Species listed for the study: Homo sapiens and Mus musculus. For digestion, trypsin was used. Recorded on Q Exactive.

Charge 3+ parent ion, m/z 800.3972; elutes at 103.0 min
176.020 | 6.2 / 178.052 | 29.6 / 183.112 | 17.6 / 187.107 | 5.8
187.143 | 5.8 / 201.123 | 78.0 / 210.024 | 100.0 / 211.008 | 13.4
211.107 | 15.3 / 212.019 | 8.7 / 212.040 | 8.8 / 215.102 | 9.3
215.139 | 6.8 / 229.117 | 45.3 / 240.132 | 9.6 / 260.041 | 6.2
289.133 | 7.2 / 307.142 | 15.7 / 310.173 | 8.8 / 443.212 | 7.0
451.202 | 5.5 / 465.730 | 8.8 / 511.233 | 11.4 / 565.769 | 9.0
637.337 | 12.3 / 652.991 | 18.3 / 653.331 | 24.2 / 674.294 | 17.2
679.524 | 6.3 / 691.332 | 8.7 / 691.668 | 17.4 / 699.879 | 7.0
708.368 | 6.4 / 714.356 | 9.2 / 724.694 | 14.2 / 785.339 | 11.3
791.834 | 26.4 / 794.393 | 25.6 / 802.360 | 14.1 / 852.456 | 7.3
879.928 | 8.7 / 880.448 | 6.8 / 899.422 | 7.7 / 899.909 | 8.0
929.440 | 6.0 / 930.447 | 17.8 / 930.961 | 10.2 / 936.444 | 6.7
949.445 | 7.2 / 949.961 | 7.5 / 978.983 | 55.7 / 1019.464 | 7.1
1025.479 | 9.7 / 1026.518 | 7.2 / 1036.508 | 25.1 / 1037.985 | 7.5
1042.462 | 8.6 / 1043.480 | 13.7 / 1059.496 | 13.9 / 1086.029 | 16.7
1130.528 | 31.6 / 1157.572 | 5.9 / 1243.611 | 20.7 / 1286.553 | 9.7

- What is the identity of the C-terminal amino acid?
  K, that is, lysine.

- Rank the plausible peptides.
  EVVDPTKC(+57.02)NLLAEKQYGFC(+57.02)K - very strong

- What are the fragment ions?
  201.123: a2
978.983: y16^2
229.117: b2
1130.528: y9
794.393: precursor-H2O^3
1036.508: y17^2
1243.611: y10
930.447: y7
691.668: y17^3 iso1
674.294: y5
1086.029: y18^2
307.142: y2
211.107: b2-H2O
802.360: y6
1059.496: y8
1043.480: b9
511.233: y4
785.339: y6-NH3
1025.479: b9-H2O
215.102: internal-VD
714.356: internal-PTKC(+57.02)NL
565.769: y9^2
465.730: y7^2
310.173: b3-H2O
691.332: y17^3
879.928: y14^2
1042.462: y8-NH3
289.133: y2-H2O
443.212: b4
929.440: b8
187.107: internal-VD-CO